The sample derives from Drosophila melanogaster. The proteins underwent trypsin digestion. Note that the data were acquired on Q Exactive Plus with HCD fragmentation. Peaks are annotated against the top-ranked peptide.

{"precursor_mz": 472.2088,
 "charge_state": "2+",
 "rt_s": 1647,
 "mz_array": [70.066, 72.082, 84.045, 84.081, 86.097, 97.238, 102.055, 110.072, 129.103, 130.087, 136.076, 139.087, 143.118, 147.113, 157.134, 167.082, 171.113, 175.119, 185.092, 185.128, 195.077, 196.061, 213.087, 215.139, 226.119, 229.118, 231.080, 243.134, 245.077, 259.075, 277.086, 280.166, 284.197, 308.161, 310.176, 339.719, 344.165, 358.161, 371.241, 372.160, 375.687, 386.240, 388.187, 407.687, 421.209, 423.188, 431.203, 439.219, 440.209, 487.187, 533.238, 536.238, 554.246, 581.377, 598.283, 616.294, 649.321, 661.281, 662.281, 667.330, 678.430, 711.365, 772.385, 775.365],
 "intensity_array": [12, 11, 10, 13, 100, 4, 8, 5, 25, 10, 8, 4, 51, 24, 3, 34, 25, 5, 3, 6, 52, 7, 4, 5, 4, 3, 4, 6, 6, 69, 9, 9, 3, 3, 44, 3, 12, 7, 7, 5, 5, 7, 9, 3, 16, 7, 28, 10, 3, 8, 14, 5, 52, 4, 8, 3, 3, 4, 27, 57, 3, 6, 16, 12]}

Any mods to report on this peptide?
Yes. To report: oxidation on M2.

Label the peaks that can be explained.
147.113 [y1 +K], 310.176 [y2 +Y], 439.219 [y3 +E], 554.246 [y4 +D], 667.330 [y5 +I], 407.687 [y6(2+) +M[+15.9949]], 277.086 [b2 +EM[+15.9949]], 129.103 [y1-H2O], 130.087 [y1-NH3], 421.209 [y3-H2O], 536.238 [y4-H2O], 649.321 [y5-H2O], 375.687 [y6-CH4SO(2+)], 213.087 [b2-CH4SO], 259.075 [b2-H2O], 372.160 [b3-H2O], 487.187 [b4-H2O], 102.055 [a1], 440.209 [p-CH4SO(2+)], 229.118 [internal ID], 245.077 [internal DE], 358.161 [internal IDE], 84.045 [E-H2O immonium], 84.081 [K-NH3 immonium], 86.097 [L/I immonium], 136.076 [Y immonium]

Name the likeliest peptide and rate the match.
EM[+15.9949]IDEYK - 99%

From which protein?
SD23213p (Fim-RD, D0IQI3), residues 58 to 64; number of other genes with the same peptide: 2.

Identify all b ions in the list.
b2.

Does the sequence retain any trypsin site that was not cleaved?
The peptide contains none.

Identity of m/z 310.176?
m/z 310.176, ion y2, the last 2 residues (YK), charge 1+.